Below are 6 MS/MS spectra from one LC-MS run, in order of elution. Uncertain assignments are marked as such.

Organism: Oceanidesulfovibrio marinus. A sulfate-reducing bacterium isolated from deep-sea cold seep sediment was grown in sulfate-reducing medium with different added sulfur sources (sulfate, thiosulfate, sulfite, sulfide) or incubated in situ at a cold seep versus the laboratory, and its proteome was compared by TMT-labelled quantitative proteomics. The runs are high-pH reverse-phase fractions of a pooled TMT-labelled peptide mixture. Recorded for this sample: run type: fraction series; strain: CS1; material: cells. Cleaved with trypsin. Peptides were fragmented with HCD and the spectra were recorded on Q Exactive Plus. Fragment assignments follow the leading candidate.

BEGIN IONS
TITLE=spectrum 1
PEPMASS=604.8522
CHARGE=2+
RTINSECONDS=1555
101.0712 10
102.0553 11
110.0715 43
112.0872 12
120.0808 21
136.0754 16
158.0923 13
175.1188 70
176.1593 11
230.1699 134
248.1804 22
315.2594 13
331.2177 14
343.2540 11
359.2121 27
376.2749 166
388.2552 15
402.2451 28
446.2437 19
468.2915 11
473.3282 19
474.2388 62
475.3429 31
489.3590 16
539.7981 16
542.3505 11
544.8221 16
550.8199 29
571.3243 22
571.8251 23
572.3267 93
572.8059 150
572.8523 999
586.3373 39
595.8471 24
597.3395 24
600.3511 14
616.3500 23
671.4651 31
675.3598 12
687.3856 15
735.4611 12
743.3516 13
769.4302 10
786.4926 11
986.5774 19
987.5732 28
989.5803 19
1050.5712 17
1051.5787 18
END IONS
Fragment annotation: [(376.2749, "y1 +K(+229.16)"), (475.3429, "y2 +V"), (735.4611, "y4 +M(+15.99)I"), (474.2388, "b4"), (671.4651, "y4-CH4SO"), (769.4302, "b7-CH4SO"), (101.0712, "a1"), (446.2437, "a4"), (572.8523, "parent-CH4SO++"), (595.8471, "parent-H2O++"), (230.1699, "intact tag")]
ID: QTMIM(+15.99)IVK(+229.16)
Confidence: very low, 30%
Not ruled out: something else - moderate, 70%

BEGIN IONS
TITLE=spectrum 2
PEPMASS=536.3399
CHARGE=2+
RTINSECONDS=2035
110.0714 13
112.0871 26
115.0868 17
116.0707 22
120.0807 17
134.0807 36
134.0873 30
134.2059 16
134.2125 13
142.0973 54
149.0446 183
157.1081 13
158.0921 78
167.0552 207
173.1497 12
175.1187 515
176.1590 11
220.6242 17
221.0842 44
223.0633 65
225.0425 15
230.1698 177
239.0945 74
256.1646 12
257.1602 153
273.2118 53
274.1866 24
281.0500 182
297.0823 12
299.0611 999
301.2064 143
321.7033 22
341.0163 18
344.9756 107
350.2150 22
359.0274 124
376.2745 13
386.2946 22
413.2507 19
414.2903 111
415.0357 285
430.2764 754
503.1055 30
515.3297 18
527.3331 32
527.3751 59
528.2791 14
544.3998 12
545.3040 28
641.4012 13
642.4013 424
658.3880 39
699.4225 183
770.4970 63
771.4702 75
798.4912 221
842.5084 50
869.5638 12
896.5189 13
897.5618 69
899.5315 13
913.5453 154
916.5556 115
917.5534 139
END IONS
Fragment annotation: [(175.1187, "y1 +R"), (274.1866, "y2 +V"), (430.2764, "y4 +GV"), (545.3040, "y5 +D"), (658.3880, "y6 +I"), (771.4702, "y7 +L"), (301.2064, "b1 +(+229.16)-A"), (414.2903, "b2 +L"), (527.3751, "b3 +I"), (642.4013, "b4 +D"), (699.4225, "b5 +G"), (798.4912, "b6 +V"), (897.5618, "b7 +V"), (157.1081, "y1-H2O"), (158.0921, "y1-NH3"), (257.1602, "y2-NH3"), (413.2507, "y4-NH3"), (528.2791, "y5-NH3"), (273.2118, "a1"), (386.2946, "a2"), (770.4970, "a6"), (869.5638, "a7"), (527.3331, "parent-H2O++"), (256.1646, "int GVV"), (112.0871, "imm R-NH3"), (230.1698, "intact tag")]
ID: (+229.16)-ALIDGVVR
Confidence: very high, 99%
Mods: a TMT 6/10/11-plex tag on the N-terminus
Matched intensity: 51%
Termini: one end was not made by the enzyme
Order not shown by the fragments: none

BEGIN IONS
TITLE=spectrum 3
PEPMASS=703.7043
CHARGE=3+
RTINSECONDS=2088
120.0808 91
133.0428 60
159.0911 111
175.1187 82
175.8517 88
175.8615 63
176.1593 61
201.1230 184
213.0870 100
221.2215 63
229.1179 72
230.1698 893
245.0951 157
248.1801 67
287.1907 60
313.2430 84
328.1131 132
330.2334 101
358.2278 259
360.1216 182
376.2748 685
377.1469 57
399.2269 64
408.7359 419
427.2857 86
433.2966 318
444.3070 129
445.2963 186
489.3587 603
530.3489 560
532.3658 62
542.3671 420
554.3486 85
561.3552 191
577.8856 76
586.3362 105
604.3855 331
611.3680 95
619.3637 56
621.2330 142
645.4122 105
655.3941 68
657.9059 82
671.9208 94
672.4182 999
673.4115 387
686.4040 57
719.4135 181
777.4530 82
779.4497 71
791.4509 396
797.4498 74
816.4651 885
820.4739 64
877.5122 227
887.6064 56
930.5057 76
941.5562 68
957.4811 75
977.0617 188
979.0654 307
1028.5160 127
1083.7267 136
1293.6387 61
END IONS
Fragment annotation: [(376.2748, "y1 +K(+229.16)"), (489.3587, "y2 +I"), (604.3855, "y3 +D"), (719.4135, "y4 +D"), (816.4651, "y5 +P"), (408.7359, "y5++"), (930.5057, "y6 +N"), (229.1179, "b2 +DL"), (673.4115, "b4 +SK(+229.16)"), (1293.6387, "b9"), (655.3941, "b4-H2O"), (201.1230, "a2"), (645.4122, "a4"), (328.1131, "int PDD"), (360.1216, "int PM(+15.99)D"), (377.1469, "int DFN"), (621.2330, "int PM(+15.99)DFN"), (120.0808, "imm F"), (230.1698, "intact tag")]
ID: DLSK(+229.16)PM(+15.99)DFNPDDIK(+229.16)
Confidence: very high, 98%
Mods: a TMT 6/10/11-plex tag on K4, oxidation on M6 and a TMT 6/10/11-plex tag on K14
Matched intensity: 45%
Order not shown by the fragments: D1-L2, S3-K4, P5-F8

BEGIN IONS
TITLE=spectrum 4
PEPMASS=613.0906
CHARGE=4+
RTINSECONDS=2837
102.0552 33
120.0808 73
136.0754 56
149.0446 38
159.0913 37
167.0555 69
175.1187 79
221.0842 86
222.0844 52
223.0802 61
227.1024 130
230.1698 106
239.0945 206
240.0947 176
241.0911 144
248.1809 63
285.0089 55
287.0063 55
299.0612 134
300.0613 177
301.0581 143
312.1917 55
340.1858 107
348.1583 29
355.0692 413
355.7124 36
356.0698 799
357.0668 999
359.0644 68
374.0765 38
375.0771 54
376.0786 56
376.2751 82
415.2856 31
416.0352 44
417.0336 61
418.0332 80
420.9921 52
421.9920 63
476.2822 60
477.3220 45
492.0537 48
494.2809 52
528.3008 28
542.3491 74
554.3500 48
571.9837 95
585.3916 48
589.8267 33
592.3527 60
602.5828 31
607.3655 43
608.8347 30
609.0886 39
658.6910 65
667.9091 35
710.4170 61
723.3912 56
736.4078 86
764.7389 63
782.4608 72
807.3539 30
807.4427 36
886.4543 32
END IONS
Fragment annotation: [(175.1187, "y1 +R"), (476.2822, "y4 +SLT"), (571.9837, "y13+++"), (494.2809, "b2 +(+229.16)-TY"), (607.3655, "b3 +L"), (736.4078, "b4 +E"), (807.4427, "b5 +A"), (667.9091, "b8++ +IGK(+229.16)"), (608.8347, "parent-NH3++++"), (102.0552, "imm E"), (136.0754, "imm Y"), (230.1698, "intact tag"), (609.0886, "parent-NH3++++ iso1")]
ID: (+229.16)-TYLEAIGK(+229.16)PELYDSLTR, carrying a sodium ion in place of a proton (+21.982 Da) at an undetermined site
Confidence: low, 40%
Not ruled out: something else - low, 60%

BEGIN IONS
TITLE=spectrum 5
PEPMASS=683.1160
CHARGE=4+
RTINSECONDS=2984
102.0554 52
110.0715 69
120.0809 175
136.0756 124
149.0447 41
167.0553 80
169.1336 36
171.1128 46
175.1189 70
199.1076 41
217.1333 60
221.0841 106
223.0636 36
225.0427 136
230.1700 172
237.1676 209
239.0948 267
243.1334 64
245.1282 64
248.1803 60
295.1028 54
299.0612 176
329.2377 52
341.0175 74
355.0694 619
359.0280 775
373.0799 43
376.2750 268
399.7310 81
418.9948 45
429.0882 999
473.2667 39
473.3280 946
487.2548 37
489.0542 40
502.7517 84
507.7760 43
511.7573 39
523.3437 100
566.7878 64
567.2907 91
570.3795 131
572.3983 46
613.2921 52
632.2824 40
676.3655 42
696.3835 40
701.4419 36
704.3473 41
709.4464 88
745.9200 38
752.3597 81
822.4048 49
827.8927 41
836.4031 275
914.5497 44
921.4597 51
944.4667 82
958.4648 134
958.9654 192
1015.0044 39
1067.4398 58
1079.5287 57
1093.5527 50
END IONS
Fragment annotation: [(376.2750, "y1 +K(+229.16)"), (473.3280, "y2 +P"), (237.1676, "y2++"), (572.3983, "y3 +V"), (701.4419, "y4 +E"), (329.2377, "b1 +(+229.16)-V"), (1093.5527, "b7"), (752.3597, "b11++"), (836.4031, "b13++ +PA"), (958.4648, "b15++ +PF"), (1015.0044, "b16++ +L"), (1079.5287, "b17++ +E"), (827.8927, "b13-NH3++"), (487.2548, "int PFLE"), (102.0554, "imm E"), (110.0715, "imm H"), (120.0809, "imm F"), (136.0756, "imm Y"), (230.1700, "intact tag"), (958.9654, "b15++ iso1")]
ID: (+229.16)-VINQYMDTHN(+0.98)GPAPFLEVPK(+229.16)
Confidence: moderate, 80%
Not ruled out: something else - very low, 20%

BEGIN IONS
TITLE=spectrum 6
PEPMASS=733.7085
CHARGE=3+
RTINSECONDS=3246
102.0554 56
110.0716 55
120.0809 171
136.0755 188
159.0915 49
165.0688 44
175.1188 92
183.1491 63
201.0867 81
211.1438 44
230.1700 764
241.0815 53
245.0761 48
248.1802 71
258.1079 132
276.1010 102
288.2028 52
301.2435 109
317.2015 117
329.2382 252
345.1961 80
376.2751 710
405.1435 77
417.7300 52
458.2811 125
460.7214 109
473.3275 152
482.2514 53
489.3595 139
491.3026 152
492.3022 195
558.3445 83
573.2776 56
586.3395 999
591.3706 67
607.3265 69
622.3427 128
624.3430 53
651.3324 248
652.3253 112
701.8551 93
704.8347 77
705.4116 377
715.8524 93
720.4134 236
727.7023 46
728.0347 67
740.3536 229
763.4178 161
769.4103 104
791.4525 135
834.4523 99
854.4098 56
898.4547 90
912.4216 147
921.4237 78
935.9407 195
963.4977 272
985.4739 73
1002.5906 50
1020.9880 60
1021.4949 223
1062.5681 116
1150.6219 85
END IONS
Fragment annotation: [(376.2751, "y1 +K(+229.16)"), (491.3026, "y2 +D"), (622.3427, "y3 +M"), (769.4103, "y4 +F"), (898.4547, "y5 +E"), (704.8347, "y9++"), (740.3536, "y10++ +A"), (854.4098, "y12++ +VE"), (935.9407, "y13++ +Y"), (329.2382, "b1 +(+229.16)-V"), (492.3022, "b2 +Y"), (591.3706, "b3 +V"), (720.4134, "b4 +E"), (791.4525, "b5 +A"), (301.2435, "a1"), (727.7023, "parent-H2O+++"), (728.0347, "parent-NH3+++"), (102.0554, "imm E"), (120.0809, "imm F"), (136.0755, "imm Y"), (230.1700, "intact tag")]
ID: (+229.16)-VYVEAPIYDEFMDK(+229.16) and a sodium ion in place of a proton (+21.982 Da), position not fixed by the fragments
Confidence: high, 90%